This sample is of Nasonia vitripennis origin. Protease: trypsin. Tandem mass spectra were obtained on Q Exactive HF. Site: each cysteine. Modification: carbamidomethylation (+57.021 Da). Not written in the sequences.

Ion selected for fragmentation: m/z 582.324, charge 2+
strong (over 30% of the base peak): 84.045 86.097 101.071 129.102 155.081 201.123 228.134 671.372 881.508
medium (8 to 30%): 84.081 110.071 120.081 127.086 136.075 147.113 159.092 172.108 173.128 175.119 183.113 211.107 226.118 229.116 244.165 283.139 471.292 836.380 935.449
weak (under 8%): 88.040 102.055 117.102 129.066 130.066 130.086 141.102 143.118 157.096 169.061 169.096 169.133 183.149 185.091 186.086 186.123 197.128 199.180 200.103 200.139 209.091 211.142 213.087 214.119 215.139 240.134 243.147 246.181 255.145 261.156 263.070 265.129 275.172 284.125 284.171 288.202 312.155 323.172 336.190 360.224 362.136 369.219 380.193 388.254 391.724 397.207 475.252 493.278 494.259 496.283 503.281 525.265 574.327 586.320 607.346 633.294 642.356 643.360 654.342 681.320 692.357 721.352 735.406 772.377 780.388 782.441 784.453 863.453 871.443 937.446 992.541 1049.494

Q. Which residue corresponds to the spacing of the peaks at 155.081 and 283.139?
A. Peak-to-peak difference 128.058; matches glutamine (Q), residue mass 128.059.

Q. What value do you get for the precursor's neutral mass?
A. Subtract 1.00728 from the m/z and multiply the result by 2: 1162.633 Da.

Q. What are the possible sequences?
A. GPQPLPADLQK
Match confidence: 0.99
Next best: none

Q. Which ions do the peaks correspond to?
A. [(84.045, "immonium Q-NH3"), (84.081, "immonium K-NH3"), (86.097, "immonium L/I"), (88.040, "immonium D"), (101.071, "immonium Q"), (127.086, "a2+"), (129.102, "y1-H2O+"), (130.086, "y1-NH3+"), (147.113, "y1+"), (155.081, "b2+"), (255.145, "a3+"), (265.129, "b3-H2O+"), (275.172, "y2+"), (283.139, "b3+"), (284.125, "int(PAD)"), (323.172, "int(PQP)"), (336.190, "y6++"), (380.193, "b4+"), (388.254, "y3+"), (397.207, "int(LPAD)"), (493.278, "b5+"), (494.259, "int(PLPAD)"), (496.283, "y9-H2O++"), (503.281, "y4+"), (525.265, "int(PADLQ)"), (607.346, "int(PLPADL)"), (643.360, "b7-H2O+"), (654.342, "y6-NH3+"), (671.372, "y6+"), (784.453, "y7+"), (881.508, "y8+"), (992.541, "y9-NH3+")]

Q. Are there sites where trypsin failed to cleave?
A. No missed sites.

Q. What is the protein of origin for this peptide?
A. Uncharacterized protein (100122875, A0A7M7INM5), residues 245 to 255.

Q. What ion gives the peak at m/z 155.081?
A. m/z 155.081 is identified as b2+, representing the first 2 residues (GP), charge 1+.